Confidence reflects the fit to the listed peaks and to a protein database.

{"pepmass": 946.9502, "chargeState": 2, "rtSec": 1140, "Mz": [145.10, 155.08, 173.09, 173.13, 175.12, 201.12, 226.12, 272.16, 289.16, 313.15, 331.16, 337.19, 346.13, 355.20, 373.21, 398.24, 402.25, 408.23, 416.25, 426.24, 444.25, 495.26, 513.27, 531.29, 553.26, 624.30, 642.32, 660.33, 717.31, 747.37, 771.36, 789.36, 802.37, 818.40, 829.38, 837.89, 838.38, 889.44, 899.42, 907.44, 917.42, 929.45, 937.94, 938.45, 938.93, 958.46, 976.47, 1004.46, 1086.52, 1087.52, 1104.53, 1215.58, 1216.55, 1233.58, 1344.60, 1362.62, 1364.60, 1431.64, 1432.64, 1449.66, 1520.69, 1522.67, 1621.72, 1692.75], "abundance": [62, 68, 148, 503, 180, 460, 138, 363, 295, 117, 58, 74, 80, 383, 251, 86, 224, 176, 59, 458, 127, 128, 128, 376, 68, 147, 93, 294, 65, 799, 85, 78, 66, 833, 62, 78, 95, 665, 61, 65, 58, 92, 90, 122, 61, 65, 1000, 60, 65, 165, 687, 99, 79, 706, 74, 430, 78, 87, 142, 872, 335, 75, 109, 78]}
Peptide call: SIATASEEQSAASEEINR - very high
Modified residues: none
Formula: C75H125N23O34
Backbone bonds with an ion: 14 of 17
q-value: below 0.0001
Protein match: Methyl-accepting chemotaxis protein, putative (DVU_2309, Q729P1)
Protein positions: 634-651
Precursor neutral mass: 1891.886 Da
Peak assignments: internal AT-28 at 145.10, internal AT-18 at 155.08, internal AT at 173.09, a2 at 173.13, y1 at 175.12, b2 at 201.12, b3 at 272.16, y2 at 289.16, internal ATAS at 331.16, internal SEE at 346.13, b4-18 at 355.20, b4 at 373.21, y3 at 402.25, a5 at 416.25, b5-18 at 426.24, b5 at 444.25, b6-18 at 513.27, y4 at 531.29, b7-18 at 642.32, y6 at 747.37, b8-18 at 771.36, b8 at 789.36, y15-18(2+) at 802.37, y7 at 818.40, y16-18(2+) at 837.89, y16-17(2+) at 838.38, y8 at 889.44, b9-18 at 899.42, b9 at 917.42, parent-18(2+) at 937.94, parent-17(2+) at 938.45, y9-18 at 958.46, y9 at 976.47, b10 at 1004.46, y10-18 at 1086.52, y10-17 at 1087.52, y10 at 1104.53, y11-18 at 1215.58, b13-17 at 1216.55, b13 at 1233.58, b14-18 at 1344.60, b14 at 1362.62, y13-18 at 1431.64, y13-18 M+1 at 1432.64, y13 at 1449.66, y14 at 1520.69, y15 at 1621.72

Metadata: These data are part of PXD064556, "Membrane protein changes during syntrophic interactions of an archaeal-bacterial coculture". The study's record names Nitratidesulfovibrio vulgaris str. Hildenborough and Methanococcus maripaludis S2. Conditions of this sample: material: whole cells; medium: CCMA medium, anaerobic, 37 °C; time: stationary phase. The protease here was trypsin. Spectra from Orbitrap Exploris 480, fragmentation method HCD.